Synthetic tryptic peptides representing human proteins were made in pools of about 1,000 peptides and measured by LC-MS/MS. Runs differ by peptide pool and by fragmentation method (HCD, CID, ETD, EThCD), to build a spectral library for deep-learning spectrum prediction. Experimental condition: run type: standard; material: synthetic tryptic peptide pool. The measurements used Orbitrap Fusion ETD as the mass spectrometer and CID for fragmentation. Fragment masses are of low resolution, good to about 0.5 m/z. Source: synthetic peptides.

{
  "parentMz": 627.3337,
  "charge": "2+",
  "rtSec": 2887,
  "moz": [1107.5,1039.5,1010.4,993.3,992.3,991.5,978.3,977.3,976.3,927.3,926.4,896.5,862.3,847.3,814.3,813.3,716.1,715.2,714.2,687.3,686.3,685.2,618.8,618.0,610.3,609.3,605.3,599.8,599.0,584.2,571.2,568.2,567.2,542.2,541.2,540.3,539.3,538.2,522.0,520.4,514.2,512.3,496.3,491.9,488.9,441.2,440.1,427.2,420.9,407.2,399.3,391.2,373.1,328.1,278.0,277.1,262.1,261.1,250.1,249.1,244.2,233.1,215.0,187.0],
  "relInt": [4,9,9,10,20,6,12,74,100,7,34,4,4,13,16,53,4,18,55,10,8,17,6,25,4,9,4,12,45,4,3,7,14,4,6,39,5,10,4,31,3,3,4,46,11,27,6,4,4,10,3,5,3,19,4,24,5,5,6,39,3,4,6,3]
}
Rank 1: DVILVFC(cam)YPK
Conf.: almost certain, 99%
PTMs: carbamidomethylation on C7 | Formula: C60H92N12O15S | Calculated mass: 1252.6526 Da | Precursor error: +0.2 ppm | Matched intensity: 43% | Backbone bonds with an ion: 8 of 9 | Precursor neutral mass: 1252.653 Da | Residues whose order the peaks leave open: D1-V2
Ion assignments:
  714.2 y5
  813.3 y6
  540.3 b5
  926.4 y7
  520.4 y8^2+
  441.2 b4
  618.0 parent-H2O^2+
  328.1 b3
  715.2 y5 M+1
  814.3 y6 M+1
  567.2 y4
  847.3 b7
  407.2 y3
  687.3 b6
  1010.4 b8
  1039.5 y8
  927.3 y7 M+1
  541.2 b5 M+1
  215.0 b2
  1107.5 b9
  512.3 a5
  187.0 a2
  244.2 y2